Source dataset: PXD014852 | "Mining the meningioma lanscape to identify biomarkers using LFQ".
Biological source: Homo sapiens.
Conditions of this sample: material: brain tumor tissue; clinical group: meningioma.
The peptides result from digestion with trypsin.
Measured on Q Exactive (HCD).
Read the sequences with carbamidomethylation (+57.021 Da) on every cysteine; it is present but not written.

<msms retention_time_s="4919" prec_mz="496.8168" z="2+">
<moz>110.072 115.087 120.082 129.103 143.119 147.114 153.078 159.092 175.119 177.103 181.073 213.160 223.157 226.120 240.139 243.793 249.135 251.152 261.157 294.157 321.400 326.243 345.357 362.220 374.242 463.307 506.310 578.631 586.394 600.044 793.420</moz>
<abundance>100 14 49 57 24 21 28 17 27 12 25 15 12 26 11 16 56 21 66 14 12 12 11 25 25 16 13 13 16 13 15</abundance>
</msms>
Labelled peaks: 147.114: y1, 261.157: y2, 374.242: y3, 586.394: y5, 181.073: b1, 294.157: b2, 506.310: b4, 129.103: y1-H2O, 153.078: a1, 326.243: LIV internal, 110.072: immonium H
Best match: [Carbamyl]-HLIVLINK (confidence 0.90)
Chemical formula: C46H81N13O11; Monoisotopic mass: 991.6179 Da; Error: +1.2 ppm; Matched intensity: 48%; Neutral mass: 991.619 Da; Order taken from the database: none